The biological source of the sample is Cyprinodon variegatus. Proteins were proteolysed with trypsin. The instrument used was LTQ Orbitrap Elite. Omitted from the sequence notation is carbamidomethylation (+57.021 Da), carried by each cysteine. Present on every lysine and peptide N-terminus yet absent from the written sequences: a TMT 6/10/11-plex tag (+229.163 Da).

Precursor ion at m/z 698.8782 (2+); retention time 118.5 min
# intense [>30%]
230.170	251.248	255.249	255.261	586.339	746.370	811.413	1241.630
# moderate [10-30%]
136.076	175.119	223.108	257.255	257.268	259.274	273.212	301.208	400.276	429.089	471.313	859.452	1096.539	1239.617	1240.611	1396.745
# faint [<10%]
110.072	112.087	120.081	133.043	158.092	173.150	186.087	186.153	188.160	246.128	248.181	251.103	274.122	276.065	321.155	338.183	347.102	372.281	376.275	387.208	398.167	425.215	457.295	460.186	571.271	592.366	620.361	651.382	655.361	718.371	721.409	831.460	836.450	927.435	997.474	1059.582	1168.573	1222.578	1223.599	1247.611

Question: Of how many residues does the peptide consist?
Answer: It has 10 residues.

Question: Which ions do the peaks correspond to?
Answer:
y1 175.119
y2 338.183
y3 425.215
y5 651.382
y6 811.413
y8 997.474
y9 1096.539
b1 301.208
b2 400.276
b3 471.313
b4 586.339
b5 746.370
b6 859.452
y1-NH3 158.092
y2-NH3 321.155
a1 273.212
a2 372.281
a5 718.371
a6 831.460
precursor 1396.745
internal-ADC 347.102
internal-CLL 387.208
internal-ADCL 460.186
Imm-R-NH3 112.087
Imm-C(cam) 133.043
Imm-Y 136.076
whole tag 230.170

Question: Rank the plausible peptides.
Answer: AVADCLLSYR, very high

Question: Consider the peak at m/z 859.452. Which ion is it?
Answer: m/z 859.452 is b6: the first 6 residues (AVADCL), charge 1+.

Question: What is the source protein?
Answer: StAR related lipid transfer domain containing 5 (A0A3Q2GLW4), residues 10 to 19.

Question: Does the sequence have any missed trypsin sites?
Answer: Missed cleavages: none.

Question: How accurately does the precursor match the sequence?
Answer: +2.5 ppm, based on a calculated m/z of 698.8764.